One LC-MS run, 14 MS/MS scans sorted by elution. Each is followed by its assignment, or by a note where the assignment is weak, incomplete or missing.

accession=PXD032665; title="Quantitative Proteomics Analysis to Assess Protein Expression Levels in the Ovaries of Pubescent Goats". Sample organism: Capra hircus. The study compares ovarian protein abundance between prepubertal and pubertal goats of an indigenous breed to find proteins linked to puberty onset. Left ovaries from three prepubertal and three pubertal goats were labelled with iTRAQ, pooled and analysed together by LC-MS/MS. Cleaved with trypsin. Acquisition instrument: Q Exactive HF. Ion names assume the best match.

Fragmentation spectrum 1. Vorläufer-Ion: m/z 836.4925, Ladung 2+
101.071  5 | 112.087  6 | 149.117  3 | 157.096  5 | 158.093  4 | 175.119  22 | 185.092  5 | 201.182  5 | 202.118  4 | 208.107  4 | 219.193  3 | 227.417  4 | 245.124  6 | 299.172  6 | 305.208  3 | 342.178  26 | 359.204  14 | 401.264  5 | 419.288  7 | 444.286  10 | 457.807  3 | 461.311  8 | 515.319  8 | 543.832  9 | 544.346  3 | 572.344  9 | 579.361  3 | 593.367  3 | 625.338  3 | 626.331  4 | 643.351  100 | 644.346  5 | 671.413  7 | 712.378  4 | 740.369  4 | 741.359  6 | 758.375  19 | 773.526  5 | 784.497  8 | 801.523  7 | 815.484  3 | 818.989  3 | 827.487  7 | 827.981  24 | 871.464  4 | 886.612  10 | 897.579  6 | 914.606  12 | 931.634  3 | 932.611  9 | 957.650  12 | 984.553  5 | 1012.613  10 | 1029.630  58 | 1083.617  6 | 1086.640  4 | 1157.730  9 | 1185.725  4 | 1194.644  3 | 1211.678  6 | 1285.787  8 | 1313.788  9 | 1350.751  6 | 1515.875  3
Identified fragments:
y1: 175.119
y3: 359.204
y6: 643.351
y7: 758.375
y8: 871.464
y9: 984.553
y10: 1083.617
y11: 1211.678
b1: 461.311
b4: 801.523
b5: 914.606
b6: 1029.630
b6^2: 515.319
b7: 1086.640
b7^2: 543.832
b8: 1185.725
b8^2: 593.367
b9: 1313.788
y1-NH3: 158.093
y2-NH3: 245.124
y3-NH3: 342.178
y6-H2O: 625.338
y6-NH3: 626.331
y7-H2O: 740.369
y7-NH3: 741.359
y11-NH3: 1194.644
b2-NH3: 572.344
b3-NH3: 671.413
b4-NH3: 784.497
b5-NH3: 897.579
b6-NH3: 1012.613
a4: 773.526
a5: 886.612
a8: 1157.730
a9: 1285.787
precursor-H2O^2: 827.487
precursor-NH3^2: 827.981
GV internal: 157.096
PS internal: 185.092
Q immonium: 101.071
R-NH3 immonium: 112.087
ID: [iTRAQ8plex]-RQVLLN[Deamidated]GVQPSR (99%)

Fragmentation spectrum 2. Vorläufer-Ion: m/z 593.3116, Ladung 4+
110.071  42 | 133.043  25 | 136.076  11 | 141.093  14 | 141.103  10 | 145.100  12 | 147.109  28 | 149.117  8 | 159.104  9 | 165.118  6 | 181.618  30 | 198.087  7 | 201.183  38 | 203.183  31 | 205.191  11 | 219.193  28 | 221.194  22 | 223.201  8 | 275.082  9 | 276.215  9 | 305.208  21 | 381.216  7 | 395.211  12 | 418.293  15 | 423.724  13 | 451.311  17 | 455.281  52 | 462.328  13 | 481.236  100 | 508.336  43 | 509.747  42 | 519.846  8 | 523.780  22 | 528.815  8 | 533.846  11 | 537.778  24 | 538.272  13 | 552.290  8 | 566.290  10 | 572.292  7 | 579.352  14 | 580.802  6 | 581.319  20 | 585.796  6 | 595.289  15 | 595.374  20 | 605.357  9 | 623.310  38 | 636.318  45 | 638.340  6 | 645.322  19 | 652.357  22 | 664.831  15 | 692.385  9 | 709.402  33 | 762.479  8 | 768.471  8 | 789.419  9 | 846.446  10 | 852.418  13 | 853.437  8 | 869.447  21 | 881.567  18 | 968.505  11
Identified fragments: no assignments
ID: no confident match

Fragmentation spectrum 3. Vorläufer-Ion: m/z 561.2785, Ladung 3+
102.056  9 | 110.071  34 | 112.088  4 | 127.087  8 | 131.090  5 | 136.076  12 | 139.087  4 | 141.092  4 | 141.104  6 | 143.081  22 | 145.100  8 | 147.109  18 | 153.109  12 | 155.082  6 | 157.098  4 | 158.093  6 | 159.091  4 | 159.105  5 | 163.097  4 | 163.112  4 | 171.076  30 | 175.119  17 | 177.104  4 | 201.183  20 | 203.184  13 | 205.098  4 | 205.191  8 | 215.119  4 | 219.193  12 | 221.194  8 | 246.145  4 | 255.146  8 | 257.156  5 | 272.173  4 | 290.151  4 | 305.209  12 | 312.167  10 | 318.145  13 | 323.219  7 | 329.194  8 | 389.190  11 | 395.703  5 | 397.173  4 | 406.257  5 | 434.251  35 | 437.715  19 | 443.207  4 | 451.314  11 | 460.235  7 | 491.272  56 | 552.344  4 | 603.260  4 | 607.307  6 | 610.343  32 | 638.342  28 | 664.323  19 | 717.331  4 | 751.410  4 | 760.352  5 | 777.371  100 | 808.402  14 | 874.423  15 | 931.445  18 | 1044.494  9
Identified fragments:
y1: 175.119
y2: 272.173
y3: 329.194
y4: 460.235
y5: 607.307
y6: 664.323
y7: 777.371
y7^2: 389.190
y8: 874.423
y8^2: 437.715
y9: 931.445
y10: 1044.494
b1: 434.251
b2: 491.272
b3: 638.342
y1-NH3: 158.093
y2-NH3: 255.146
y3-NH3: 312.167
y4-NH3: 443.207
y7-NH3: 760.352
a1: 406.257
a3: 610.343
GP-CO internal: 127.087
P[Oxidation]G-CO internal: 143.081
GP internal: 155.082
P[Oxidation]G internal: 171.076
GF-CO internal: 177.104
GF internal: 205.098
GFP[Oxidation] internal: 318.145
PP[Oxidation]GFMG internal: 603.260
E immonium: 102.056
R-NH3 immonium: 112.088
ID: [iTRAQ8plex]-EGFP[Oxidation]GPP[Oxidation]GFMGPR (90%)

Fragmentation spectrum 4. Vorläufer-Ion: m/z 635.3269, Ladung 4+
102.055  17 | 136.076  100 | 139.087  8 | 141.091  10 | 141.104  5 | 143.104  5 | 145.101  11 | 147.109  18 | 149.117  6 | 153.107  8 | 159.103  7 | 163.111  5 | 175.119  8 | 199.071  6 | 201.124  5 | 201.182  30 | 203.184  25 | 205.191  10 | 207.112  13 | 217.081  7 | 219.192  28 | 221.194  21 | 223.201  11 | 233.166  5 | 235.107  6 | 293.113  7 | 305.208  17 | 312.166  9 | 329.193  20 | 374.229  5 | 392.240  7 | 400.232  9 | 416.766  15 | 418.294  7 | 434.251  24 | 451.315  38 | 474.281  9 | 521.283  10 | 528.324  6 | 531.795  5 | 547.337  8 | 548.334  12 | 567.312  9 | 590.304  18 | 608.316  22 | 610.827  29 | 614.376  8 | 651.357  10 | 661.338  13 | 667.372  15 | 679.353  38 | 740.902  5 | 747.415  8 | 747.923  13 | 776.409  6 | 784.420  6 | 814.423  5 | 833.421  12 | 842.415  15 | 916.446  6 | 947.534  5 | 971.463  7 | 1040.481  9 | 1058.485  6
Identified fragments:
y1: 175.119
y3: 329.193
y4: 400.232
y5^2: 416.766
y6^2: 474.281
y7^2: 531.795
y8^2: 567.312
y9^2: 610.827
y10^2: 667.372
y11^2: 740.902
y12^2: 784.420
b1: 392.240
b2: 521.283
b3: 608.316
b4: 679.353
b5: 842.415
b6: 971.463
b7: 1058.485
y3-NH3: 312.166
b3-H2O: 590.304
b4-H2O: 661.338
b7-H2O: 1040.481
a4: 651.357
a5: 814.423
ES-H2O internal: 199.071
LS internal: 201.124
AY-CO internal: 207.112
ES internal: 217.081
AY internal: 235.107
YE internal: 293.113
DK[iTRAQ8plex] internal: 548.334
E immonium: 102.055
Y immonium: 136.076
ID: [iTRAQ8plex]-SESAYESFLSADDK[iTRAQ8plex]APGR (99%)

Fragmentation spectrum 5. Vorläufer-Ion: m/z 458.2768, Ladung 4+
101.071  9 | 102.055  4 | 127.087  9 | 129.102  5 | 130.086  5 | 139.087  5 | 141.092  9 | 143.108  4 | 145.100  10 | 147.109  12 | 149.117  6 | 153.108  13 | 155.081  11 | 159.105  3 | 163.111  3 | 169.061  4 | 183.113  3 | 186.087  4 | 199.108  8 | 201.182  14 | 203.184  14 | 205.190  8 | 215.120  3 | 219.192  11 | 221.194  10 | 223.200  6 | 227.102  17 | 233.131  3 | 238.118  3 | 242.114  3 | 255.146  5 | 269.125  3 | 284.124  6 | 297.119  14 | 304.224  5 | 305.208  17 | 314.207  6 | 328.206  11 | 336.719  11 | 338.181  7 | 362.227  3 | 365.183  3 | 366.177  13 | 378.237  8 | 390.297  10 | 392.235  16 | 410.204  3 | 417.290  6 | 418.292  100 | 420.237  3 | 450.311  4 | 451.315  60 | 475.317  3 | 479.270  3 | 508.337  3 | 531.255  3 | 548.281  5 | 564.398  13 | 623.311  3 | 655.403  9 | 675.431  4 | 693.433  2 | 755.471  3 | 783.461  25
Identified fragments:
y1: 451.315
y2: 564.398
y3: 693.433
b1: 418.292
b4: 655.403
b5: 783.461
y3-H2O: 675.431
a1: 390.297
a5: 755.471
PT[Dehydrated]G internal: 238.118
GPE internal: 284.124
PT[Dehydrated]GQ internal: 366.177
Q immonium: 101.071
E immonium: 102.055
tag ion: 305.208
ID: [iTRAQ8plex]-LPT[Dehydrated]GQISGPEIK[iTRAQ8plex] (85%)

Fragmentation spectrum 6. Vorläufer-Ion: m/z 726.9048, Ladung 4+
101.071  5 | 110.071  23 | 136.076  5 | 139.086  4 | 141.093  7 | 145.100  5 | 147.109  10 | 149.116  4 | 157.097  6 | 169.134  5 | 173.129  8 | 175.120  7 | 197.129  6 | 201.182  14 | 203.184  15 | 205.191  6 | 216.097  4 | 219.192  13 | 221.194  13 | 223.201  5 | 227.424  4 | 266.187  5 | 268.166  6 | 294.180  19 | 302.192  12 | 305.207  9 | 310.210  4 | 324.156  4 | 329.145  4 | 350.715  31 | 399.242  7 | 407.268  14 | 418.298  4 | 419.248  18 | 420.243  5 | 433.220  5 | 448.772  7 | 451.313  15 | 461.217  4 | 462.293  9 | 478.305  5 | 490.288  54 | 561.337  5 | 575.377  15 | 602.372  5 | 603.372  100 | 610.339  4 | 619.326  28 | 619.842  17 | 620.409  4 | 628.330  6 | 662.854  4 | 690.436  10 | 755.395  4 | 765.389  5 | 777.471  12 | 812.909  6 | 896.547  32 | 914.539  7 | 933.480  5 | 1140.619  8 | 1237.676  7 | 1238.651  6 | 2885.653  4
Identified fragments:
y1: 451.313
y3^2: 310.210
y4: 690.436
y5: 777.471
y6: 914.539
y8: 1140.619
y9: 1237.676
y10^2: 662.854
y12^2: 755.395
y13^2: 812.909
b1: 419.248
b2: 490.288
b3: 603.372
b6: 896.547
y3-NH3: 602.372
y6-H2O^2: 448.772
y9-H2O^2: 610.339
a2: 462.293
a3: 575.377
QS internal: 216.097
PPV internal: 294.180
Q immonium: 101.071
H immonium: 110.071
ID: [iTRAQ8plex]-NALPPVLATVN[Deamidated]GQSPPEHSAPAK[iTRAQ8plex] (90%)

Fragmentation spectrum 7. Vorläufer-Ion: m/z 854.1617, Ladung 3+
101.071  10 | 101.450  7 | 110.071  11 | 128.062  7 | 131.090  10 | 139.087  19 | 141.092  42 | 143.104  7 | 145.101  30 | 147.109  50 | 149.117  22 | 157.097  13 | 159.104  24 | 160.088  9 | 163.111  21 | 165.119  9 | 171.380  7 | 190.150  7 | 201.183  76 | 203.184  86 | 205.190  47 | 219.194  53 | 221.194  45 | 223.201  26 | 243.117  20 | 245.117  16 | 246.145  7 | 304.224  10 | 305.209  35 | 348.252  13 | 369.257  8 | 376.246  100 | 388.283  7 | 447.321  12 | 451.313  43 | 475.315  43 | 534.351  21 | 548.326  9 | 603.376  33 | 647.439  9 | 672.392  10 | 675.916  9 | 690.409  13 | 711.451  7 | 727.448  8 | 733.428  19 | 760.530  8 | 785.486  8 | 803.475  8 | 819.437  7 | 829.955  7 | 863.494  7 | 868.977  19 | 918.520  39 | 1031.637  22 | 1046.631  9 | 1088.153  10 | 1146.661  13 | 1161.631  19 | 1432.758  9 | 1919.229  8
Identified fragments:
y1: 451.313
y3: 711.451
y7^2: 548.326
b1: 376.246
b2: 475.315
b3: 603.376
b4: 690.409
b6: 918.520
b7^2: 675.916
b8^2: 733.428
b11^2: 868.977
y3-CH4SO: 647.439
y7-CH4SO: 1031.637
y8-CH4SO: 1146.661
b4-H2O: 672.392
b5-H2O: 785.486
a1: 348.252
a2: 447.321
Q immonium: 101.071
ID: [iTRAQ8plex]-AVQSLDK[iTRAQ8plex]N[Deamidated]GVDLLM[Oxidation]K[iTRAQ8plex] (90%)

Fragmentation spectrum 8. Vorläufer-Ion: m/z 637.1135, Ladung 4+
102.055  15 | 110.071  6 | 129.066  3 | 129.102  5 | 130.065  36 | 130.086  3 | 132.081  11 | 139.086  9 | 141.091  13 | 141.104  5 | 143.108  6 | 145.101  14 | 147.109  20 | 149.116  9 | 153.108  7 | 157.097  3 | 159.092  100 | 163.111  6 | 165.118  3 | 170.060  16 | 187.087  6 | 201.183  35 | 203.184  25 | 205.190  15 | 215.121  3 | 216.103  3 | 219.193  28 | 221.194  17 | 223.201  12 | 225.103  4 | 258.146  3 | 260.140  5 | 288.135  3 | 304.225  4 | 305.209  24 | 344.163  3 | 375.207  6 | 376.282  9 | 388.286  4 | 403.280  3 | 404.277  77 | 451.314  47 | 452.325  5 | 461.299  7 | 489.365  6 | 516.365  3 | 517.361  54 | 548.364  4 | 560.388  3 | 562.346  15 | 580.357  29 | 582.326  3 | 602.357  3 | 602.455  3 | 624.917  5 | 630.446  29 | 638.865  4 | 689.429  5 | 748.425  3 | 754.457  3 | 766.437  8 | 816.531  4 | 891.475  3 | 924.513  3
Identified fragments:
y1: 451.314
y2: 580.357
y3: 766.437
y5: 924.513
b1: 404.277
b2: 517.361
b3: 630.446
b4: 816.531
b5^2: 624.917
b6^2: 689.429
y2-H2O: 562.346
y3-H2O: 748.425
y3-NH3^2: 375.207
a1: 376.282
a2: 489.365
a3: 602.455
TW-CO internal: 260.140
TW internal: 288.135
E immonium: 102.055
W immonium: 159.092
tag ion: 305.209
ID: [iTRAQ8plex]-VIIWK[iTRAQ8plex]EEN[Deamidated]GTWEK[iTRAQ8plex] (90%)

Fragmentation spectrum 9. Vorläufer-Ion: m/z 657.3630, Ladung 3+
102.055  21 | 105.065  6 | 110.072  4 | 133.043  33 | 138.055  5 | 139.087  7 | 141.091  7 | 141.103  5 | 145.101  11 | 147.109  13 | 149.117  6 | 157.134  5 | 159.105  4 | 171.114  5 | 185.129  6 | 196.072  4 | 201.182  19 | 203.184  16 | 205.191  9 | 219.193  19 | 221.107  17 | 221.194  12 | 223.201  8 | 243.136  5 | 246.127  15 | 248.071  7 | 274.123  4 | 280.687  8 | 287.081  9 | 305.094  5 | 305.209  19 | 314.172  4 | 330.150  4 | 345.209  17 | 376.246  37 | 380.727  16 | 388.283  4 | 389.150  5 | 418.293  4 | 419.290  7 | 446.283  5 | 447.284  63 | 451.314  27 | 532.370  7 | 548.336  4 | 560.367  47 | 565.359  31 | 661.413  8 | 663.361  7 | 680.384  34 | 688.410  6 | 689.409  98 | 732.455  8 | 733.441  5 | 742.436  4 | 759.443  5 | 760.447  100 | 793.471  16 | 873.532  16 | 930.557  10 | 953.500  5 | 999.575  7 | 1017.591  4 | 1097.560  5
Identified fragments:
y1: 451.314
y2: 565.359
y3: 680.384
y4: 793.471
y5: 953.500
y7: 1097.560
b1: 376.246
b2: 447.284
b3: 560.367
b4: 689.409
b5: 760.447
b6: 873.532
b7: 930.557
b8: 1017.591
y2-NH3: 548.336
y3-NH3: 663.361
b5-H2O: 742.436
b8-H2O: 999.575
a2: 419.290
a3: 532.370
a4: 661.413
a5: 732.455
AL-CO internal: 157.134
LG internal: 171.114
AL internal: 185.129
C[Carbamidomethyl]L-CO internal: 246.127
SC[Carbamidomethyl] internal: 248.071
C[Carbamidomethyl]L internal: 274.123
ALE internal: 314.172
C[Carbamidomethyl]LN[Deamidated] internal: 389.150
E immonium: 102.055
C(cam) immonium: 133.043
tag ion: 305.209
ID: [iTRAQ8plex]-AALEALGSC[Carbamidomethyl]LN[Deamidated]NK[iTRAQ8plex] (99%)

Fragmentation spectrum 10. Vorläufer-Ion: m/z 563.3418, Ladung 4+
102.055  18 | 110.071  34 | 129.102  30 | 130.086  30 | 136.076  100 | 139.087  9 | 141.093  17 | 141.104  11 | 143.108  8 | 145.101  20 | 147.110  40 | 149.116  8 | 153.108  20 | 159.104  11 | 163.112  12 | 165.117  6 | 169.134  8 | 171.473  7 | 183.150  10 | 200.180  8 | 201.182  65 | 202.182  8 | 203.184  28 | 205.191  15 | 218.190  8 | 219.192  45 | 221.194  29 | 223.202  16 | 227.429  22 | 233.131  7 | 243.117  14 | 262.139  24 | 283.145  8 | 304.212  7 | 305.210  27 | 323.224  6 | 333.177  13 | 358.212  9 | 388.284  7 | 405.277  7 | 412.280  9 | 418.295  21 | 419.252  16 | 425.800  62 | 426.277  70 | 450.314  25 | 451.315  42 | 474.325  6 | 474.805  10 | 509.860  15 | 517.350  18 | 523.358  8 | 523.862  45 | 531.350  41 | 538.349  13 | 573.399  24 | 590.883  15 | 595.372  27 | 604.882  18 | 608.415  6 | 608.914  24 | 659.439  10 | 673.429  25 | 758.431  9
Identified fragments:
y1: 451.315
y2: 538.349
y3: 595.372
y4: 758.431
b1: 418.295
b2^2: 425.800
b3^2: 474.325
b4^2: 523.862
b5^2: 573.399
b6^2: 608.914
b7^2: 673.429
E immonium: 102.055
Y immonium: 136.076
tag ion: 305.210
ID: [iTRAQ8plex]-LK[iTRAQ8plex]PVVAEFYGSK[iTRAQ8plex] (99%)

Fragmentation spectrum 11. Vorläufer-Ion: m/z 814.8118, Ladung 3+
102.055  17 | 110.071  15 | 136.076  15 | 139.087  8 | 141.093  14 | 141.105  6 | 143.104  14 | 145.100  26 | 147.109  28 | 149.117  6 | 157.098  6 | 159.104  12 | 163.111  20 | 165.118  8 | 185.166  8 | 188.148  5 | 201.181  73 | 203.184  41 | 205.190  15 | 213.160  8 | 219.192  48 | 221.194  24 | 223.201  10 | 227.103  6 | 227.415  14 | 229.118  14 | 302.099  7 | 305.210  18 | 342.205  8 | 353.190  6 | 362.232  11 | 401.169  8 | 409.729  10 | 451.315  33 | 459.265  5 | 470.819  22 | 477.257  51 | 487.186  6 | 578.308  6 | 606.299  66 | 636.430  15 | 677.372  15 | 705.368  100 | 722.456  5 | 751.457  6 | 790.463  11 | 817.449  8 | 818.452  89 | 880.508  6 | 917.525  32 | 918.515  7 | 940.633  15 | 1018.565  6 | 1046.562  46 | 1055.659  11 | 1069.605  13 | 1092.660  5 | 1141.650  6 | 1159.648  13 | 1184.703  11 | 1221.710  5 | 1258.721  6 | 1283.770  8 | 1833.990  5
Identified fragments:
y1: 451.315
y3: 940.633
y3^2: 470.819
y4: 1055.659
y5: 1184.703
y6: 1283.770
b1: 362.232
b2: 477.257
b3: 606.299
b4: 705.368
b5: 818.452
b6: 917.525
b7: 1046.562
b8: 1159.648
b9: 1258.721
a3: 578.308
a4: 677.372
a7: 1018.565
precursor^2: 1221.710
VI-CO internal: 185.166
VI internal: 213.160
EV internal: 229.118
E immonium: 102.055
tag ion: 305.210
ID: [iTRAQ8plex]-GDEVIVELVEN[Deamidated]GK[iTRAQ8plex]K[iTRAQ8plex] (99%)

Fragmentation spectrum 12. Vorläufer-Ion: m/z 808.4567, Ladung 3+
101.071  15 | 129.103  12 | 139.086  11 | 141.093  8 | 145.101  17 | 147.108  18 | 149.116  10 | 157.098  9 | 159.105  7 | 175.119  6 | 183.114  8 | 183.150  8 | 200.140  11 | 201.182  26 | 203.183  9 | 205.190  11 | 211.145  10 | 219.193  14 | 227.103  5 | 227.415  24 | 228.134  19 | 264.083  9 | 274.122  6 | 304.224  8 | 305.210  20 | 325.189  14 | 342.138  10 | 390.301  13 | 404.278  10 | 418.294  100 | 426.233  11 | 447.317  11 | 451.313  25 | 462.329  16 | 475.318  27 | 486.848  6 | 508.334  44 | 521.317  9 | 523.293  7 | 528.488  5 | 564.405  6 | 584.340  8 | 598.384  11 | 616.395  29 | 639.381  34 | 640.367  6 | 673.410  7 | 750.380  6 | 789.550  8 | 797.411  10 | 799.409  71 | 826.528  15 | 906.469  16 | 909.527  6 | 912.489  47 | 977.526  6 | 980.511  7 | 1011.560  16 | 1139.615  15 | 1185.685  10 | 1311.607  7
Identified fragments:
y1: 451.313
y2: 639.381
y3: 799.409
y4: 912.489
y5: 1011.560
y6: 1139.615
b1: 418.294
b3: 616.395
b5: 826.528
b9: 1185.685
b3-H2O: 598.384
a1: 390.301
GV-CO internal: 129.103
GV internal: 157.098
PL-CO internal: 183.150
LN-CO internal: 200.140
PL internal: 211.145
LN internal: 228.134
IC[Carbamidomethyl] internal: 274.122
TPLN internal: 426.233
Q immonium: 101.071
tag ion: 305.210
ID: [iTRAQ8plex]-IPTPLNTSGVQVIC[Carbamidomethyl]M[Carbamidomethyl]K[iTRAQ8plex] (90%)

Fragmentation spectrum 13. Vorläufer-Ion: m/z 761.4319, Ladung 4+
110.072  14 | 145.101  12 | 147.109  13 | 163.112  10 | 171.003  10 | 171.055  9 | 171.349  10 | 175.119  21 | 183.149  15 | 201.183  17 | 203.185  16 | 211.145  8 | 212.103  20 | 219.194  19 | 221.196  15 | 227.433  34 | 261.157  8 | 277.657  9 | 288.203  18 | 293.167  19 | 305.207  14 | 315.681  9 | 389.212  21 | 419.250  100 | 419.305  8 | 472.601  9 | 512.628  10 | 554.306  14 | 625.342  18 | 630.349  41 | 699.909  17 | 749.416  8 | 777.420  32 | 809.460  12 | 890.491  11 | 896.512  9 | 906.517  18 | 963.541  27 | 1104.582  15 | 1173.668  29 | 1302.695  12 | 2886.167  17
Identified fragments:
y1: 175.119
y2: 288.203
y4: 554.306
y4^2: 277.657
y5: 625.342
y7: 809.460
y8: 906.517
y9: 963.541
y11: 1173.668
y12: 1302.695
y14^2: 896.512
b1: 419.250
b3: 630.349
b4: 777.420
b5: 890.491
b7: 1104.582
PL-CO internal: 183.149
PL internal: 211.145
PN internal: 212.103
H immonium: 110.072
ID: [iTRAQ8plex]-NPNFLVDFGK[iTRAQ8plex]EPLGPALAHELR (99%)

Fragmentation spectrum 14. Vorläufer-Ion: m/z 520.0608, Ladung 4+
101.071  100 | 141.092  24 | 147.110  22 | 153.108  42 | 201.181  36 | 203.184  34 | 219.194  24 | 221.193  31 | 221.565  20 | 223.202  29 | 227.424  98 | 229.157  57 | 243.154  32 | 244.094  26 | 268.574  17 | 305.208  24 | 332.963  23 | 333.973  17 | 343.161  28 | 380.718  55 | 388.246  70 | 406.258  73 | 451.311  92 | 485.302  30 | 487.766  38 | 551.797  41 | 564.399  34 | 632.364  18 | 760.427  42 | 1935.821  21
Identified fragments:
y1: 451.311
y2: 564.399
b1: 388.246
b2: 485.302
b3: 632.364
b4: 760.427
QVD internal: 343.161
Q immonium: 101.071
tag ion: 305.208
ID: [iTRAQ8plex]-T[Dehydrated]PFQVDQVAQLLK[iTRAQ8plex] (80%)